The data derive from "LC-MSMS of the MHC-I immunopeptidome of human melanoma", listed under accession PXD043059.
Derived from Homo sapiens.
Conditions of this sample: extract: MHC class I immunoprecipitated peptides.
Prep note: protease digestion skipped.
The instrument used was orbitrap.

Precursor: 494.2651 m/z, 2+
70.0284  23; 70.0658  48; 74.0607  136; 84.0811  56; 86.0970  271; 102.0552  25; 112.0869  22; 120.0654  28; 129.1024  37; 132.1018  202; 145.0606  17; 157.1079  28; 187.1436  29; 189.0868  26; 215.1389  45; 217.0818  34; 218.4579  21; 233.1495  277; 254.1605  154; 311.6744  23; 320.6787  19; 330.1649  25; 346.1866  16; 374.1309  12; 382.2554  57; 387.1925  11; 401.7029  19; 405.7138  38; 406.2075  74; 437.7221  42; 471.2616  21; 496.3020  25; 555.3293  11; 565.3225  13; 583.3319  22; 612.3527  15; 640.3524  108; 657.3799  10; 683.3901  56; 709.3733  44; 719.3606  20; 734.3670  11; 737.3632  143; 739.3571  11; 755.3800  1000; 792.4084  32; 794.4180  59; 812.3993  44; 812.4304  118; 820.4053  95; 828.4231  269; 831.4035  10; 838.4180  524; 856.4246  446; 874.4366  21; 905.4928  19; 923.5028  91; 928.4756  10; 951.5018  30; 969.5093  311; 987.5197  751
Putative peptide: RPKGGSGDTL, confident, 99%
Modified residues: none | Molecular formula: C40H70N14O15 | Calculated monoisotopic mass: 986.5145 Da | Mass error: +1.2 ppm | Explained intensity: 73% | Backbone bonds with an ion: 7 of 9 | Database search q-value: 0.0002 | From protein: E3 ubiquitin-protein ligase TRIM11 (TRIM11, Q96F44) | Order taken from the database: R1-P2
Marked peaks:
70.0284  23 = unknown; 70.0658  48 = imm P; 74.0607  136 = imm T; 84.0811  56 = imm K-NH3; 86.0970  271 = imm L/I; 102.0552  25 = unknown; 112.0869  22 = imm R-NH3; 120.0654  28 = unknown; 129.1024  37 = unknown; 132.1018  202 = y1; 145.0606  17 = internal GS; 157.1079  28 = unknown; 187.1436  29 = unknown; 189.0868  26 = internal DT-CO; 215.1389  45 = y2-H2O; 217.0818  34 = internal DT; 218.4579  21 = unknown; 233.1495  277 = y2; 254.1605  154 = b2; 311.6744  23 = b7-H2O^2; 320.6787  19 = b7^2; 330.1649  25 = y3-H2O; 346.1866  16 = unknown; 374.1309  12 = unknown; 382.2554  57 = b3; 387.1925  11 = unknown; 401.7029  19 = unknown; 405.7138  38 = unknown; 406.2075  74 = unknown; 437.7221  42 = unknown; 471.2616  21 = unknown; 496.3020  25 = b5; 555.3293  11 = unknown; 565.3225  13 = b6-H2O; 583.3319  22 = b6; 612.3527  15 = a7; 640.3524  108 = b7; 657.3799  10 = unknown; 683.3901  56 = unknown; 709.3733  44 = unknown; 719.3606  20 = unknown; 734.3670  11 = y8; 737.3632  143 = b8-H2O; 739.3571  11 = unknown; 755.3800  1000 = b8; 792.4084  32 = unknown; 794.4180  59 = unknown; 812.3993  44 = unknown; 812.4304  118 = unknown; 820.4053  95 = unknown; 828.4231  269 = unknown; 831.4035  10 = unknown; 838.4180  524 = b9-H2O; 856.4246  446 = b9; 874.4366  21 = unknown; 905.4928  19 = unknown; 923.5028  91 = unknown; 928.4756  10 = unknown; 951.5018  30 = unknown; 969.5093  311 = unknown; 987.5197  751 = p